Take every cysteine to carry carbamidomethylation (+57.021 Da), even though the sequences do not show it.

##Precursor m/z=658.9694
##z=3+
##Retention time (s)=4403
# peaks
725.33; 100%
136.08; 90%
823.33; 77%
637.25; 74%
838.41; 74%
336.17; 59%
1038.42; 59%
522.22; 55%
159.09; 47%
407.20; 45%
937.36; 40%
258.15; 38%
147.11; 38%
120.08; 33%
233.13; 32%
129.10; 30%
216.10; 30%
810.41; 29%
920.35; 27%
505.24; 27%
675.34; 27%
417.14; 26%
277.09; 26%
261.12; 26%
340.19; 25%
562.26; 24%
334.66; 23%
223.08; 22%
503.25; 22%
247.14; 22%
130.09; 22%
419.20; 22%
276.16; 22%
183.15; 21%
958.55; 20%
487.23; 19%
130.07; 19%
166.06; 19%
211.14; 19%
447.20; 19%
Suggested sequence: [+42.0106]-YPIEHGVVTNWDDMEK, probability 99%
Chemical formula: C88H127N21O29S
Precursor error: +1.7 ppm
Share of listed intensity explained: 61%
Taxon: Homo sapiens
Measured neutral mass: 1973.886 Da
Peaks accounted for:
129.10,y1-H2O
130.09,y1-NH3
136.08,imm. Y
147.11,y1
159.09,imm. W
183.15,internal PI-CO
211.14,internal PI
216.10,internal TN
258.15,y2-H2O
276.16,y2
340.19,internal PIE
407.20,y3
417.14,internal WDD
522.22,y4
637.25,y5
810.41,a7
823.33,y6
838.41,b7
920.35,y7-NH3
937.36,y7
1038.42,y8

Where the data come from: In terms of species, the sample is from Homo sapiens. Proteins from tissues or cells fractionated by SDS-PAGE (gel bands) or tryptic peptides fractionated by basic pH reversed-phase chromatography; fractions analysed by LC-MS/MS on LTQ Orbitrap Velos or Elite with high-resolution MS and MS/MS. Conditions of this sample: clinical group: histologically normal; time: adult; material: prostate; extract: basic reversed-phase peptide fractionation; method: basic reversed-phase fractionation, LTQ Orbitrap Elite; fraction: 10. Cleavage enzyme: trypsin. Fragmentation technique: HCD.